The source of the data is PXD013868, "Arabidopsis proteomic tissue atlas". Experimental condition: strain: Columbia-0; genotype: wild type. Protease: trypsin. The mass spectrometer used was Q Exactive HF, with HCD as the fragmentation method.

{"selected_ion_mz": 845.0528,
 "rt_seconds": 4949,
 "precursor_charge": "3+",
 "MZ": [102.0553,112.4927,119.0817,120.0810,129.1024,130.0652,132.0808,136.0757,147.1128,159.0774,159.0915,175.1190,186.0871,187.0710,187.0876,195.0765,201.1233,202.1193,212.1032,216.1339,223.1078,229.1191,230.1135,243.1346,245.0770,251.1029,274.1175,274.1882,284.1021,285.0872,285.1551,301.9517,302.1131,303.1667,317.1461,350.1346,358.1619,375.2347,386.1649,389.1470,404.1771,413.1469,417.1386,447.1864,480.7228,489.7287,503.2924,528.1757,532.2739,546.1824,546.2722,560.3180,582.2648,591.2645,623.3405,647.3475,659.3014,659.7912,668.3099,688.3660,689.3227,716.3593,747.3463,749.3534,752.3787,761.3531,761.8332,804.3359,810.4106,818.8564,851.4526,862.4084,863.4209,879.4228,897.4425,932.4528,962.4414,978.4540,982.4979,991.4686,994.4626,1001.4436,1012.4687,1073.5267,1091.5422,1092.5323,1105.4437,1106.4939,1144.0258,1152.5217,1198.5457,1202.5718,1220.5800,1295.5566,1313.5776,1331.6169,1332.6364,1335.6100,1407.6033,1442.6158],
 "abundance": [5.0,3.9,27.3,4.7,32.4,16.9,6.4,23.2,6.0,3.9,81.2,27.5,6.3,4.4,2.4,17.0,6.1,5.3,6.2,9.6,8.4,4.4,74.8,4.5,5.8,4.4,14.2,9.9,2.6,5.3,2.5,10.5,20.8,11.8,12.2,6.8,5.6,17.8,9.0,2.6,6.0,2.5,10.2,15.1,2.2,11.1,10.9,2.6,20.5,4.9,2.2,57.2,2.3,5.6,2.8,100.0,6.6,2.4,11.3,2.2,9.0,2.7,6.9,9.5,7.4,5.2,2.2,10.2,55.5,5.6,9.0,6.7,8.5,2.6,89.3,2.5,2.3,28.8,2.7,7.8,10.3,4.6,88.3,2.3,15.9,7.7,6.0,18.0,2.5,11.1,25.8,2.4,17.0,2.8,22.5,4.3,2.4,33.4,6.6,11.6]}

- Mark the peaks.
  175.1190 = y1 +R, 274.1882 = y2 +V, 375.2347 = y3 +T, 503.2924 = y4 +Q, 560.3180 = y5 +G, 647.3475 = y6 +S, 810.4106 = y7 +Y, 897.4425 = y8 +S, 1012.4687 = y9 +D, 1198.5457 = y10 +W, 1313.5776 = y11 +D, 1442.6158 = y12 +E, 1001.4436 = y17²⁺, 1152.5217 = y20²⁺ +SSK, 230.1135 = b2 +TQ, 317.1461 = b3 +S, 404.1771 = b4 +S, 532.2739 = b5 +K, 716.3593 = b7 +PS, 863.4209 = b8 +F, 978.4540 = b9 +D, 489.7287 = b9²⁺, 1091.5422 = b10 +I, 546.2722 = b10²⁺, 1220.5800 = b11 +E, 1335.6100 = b12 +D, 668.3099 = b12²⁺, 761.3531 = b13²⁺ +W, 818.8564 = b14²⁺ +D, 879.4228 = y8-H2O, 994.4626 = y9-H2O, 591.2645 = y10-NH3²⁺, 1295.5566 = y11-H2O, 1144.0258 = y20-NH3²⁺, 212.1032 = b2-H2O, 386.1649 = b4-H2O, 480.7228 = b9-H2O²⁺, 1073.5267 = b10-H2O, 1202.5718 = b11-H2O, 659.3014 = b12-H2O²⁺, 659.7912 = b12-NH3²⁺, 202.1193 = a2, 688.3660 = a7, 186.0871 = int GQ, 201.1233 = int TV, 216.1339 = int SK, 223.1078 = int SY-CO, 229.1191 = int DI, 243.1346 = int IE, 245.0770 = int ED, 251.1029 = int SY, 274.1175 = int DW-CO, 285.1551 = int SSK-H2O, 302.1131 = int DW, 303.1667 = int SSK, 350.1346 = int SFD, 358.1619 = int DIE, 389.1470 = int WDS, 417.1386 = int DWD, 447.1864 = int PSFD, 546.1824 = int EDWD, 102.0553 = E immonium, 120.0810 = F immonium, 136.0757 = Y immonium, 159.0915 = W immonium

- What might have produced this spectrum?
  TQSSKPSFDIEDWDSYSGQTVR
Estimated confidence: 99%
Not ruled out: none

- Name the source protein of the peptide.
  Uncharacterized protein (C24_LOCUS13025, A0A5S9XD64), residues 419 to 440 (other genes whose proteins hold it: 3).

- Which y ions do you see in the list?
  y1, y2, y3, y4, y5, y6, y7, y8, y9, y10, y11, y12, y17 and y20.

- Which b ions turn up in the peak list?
  b2, b3, b4, b5, b7, b8, b9, b10, b11, b12, b13 and b14.

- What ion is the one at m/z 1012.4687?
  m/z: 1012.4687 | Ion: y9 | Description: the last 9 residues (DSYSGQTVR), charge 1+